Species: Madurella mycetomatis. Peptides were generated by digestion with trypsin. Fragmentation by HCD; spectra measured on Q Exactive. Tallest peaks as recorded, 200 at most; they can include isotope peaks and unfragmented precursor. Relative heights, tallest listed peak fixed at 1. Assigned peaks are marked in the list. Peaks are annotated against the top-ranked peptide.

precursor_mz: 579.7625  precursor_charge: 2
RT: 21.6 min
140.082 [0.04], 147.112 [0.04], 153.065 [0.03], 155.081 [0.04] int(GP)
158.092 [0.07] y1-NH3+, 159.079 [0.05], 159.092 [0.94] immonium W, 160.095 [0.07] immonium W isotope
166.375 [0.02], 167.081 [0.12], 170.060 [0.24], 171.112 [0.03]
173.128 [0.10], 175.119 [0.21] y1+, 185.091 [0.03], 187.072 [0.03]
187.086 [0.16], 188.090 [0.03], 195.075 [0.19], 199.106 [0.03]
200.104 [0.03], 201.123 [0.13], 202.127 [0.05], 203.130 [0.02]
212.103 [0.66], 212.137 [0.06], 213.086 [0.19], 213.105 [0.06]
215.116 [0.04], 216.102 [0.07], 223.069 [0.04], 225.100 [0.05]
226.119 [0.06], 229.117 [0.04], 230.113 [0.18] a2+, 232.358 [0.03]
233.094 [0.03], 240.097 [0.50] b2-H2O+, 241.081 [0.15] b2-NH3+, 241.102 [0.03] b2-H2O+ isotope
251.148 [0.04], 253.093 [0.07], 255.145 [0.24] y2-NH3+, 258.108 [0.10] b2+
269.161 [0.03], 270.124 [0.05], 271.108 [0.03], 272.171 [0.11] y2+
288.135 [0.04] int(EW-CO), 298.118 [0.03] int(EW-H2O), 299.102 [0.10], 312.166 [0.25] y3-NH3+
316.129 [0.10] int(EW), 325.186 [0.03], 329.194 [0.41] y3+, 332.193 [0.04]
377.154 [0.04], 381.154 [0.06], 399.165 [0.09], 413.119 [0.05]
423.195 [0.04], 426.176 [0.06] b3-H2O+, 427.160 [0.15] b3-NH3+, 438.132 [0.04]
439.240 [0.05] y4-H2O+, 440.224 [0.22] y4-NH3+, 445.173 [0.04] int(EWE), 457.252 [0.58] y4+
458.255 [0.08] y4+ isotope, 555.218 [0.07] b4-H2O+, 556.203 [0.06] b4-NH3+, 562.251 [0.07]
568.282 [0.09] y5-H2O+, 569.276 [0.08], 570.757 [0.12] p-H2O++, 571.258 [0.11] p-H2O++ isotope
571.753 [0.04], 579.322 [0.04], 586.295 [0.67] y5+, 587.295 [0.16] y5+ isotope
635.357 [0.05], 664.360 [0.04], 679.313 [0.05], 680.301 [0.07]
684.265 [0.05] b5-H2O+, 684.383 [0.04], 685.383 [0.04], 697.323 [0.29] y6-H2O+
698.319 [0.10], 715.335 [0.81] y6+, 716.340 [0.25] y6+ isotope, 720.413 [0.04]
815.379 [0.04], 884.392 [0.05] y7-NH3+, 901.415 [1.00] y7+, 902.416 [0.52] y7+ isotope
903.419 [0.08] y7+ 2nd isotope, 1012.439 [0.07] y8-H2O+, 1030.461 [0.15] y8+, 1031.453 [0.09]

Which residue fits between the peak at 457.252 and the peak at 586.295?
For a gap of 129.043, the match is glutamate (E), with residue mass 129.043.

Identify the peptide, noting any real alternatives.
QEWEEQGPR
ID confidence: very high
Other candidates: nothing close

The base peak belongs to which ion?
The peak at m/z 901.415 comes from y7+, that is, the last 7 residues (WEEQGPR), charge 1+.

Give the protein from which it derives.
Actin-related protein 2 (MMYC01_207413, A0A175VXM9), residues 374 to 382.

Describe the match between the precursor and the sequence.
The computed m/z is 579.7624; the error is therefore +0.3 ppm.